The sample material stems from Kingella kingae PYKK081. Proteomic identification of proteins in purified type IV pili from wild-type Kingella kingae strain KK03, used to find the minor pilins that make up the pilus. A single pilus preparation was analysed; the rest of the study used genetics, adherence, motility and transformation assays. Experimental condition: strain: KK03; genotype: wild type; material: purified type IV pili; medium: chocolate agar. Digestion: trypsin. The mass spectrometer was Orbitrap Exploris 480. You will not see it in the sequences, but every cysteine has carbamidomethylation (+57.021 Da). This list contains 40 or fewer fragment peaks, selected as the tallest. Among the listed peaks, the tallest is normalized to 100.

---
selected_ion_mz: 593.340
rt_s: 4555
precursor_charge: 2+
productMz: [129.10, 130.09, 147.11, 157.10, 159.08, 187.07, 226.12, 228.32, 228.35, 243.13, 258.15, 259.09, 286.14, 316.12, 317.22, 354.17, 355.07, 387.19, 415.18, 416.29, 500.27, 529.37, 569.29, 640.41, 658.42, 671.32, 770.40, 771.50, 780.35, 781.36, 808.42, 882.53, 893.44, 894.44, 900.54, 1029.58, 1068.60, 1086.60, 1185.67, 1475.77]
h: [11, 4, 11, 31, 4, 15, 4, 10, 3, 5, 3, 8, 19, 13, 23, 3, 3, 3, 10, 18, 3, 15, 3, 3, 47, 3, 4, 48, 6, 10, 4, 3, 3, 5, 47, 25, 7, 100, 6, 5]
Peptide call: VGEEIEIVGLK
Est. probability: 99%
Modified residues: none
Intensity explained: 88%
Bonds covered: 9 of 10
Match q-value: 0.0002
Protein's organism: Kingella kingae
Observed mass: 1184.665 Da
Fragment matches: a2 at 129.10; y1-NH3 at 130.09; y1 at 147.11; b2 at 157.10; int. GE-CO at 159.08; int. GE at 187.07; int. EI at 243.13; a3 at 258.15; int. EE at 259.09; b3 at 286.14; int. GEE at 316.12; y3 at 317.22; a4 at 387.19; b4 at 415.18; y4 at 416.29; y5 at 529.37; y6-H2O at 640.41; y6 at 658.42; b7 at 770.40; y7 at 771.50; y8-H2O at 882.53; y8 at 900.54; y9 at 1029.58; y10-H2O at 1068.60; y10 at 1086.60; prec at 1185.67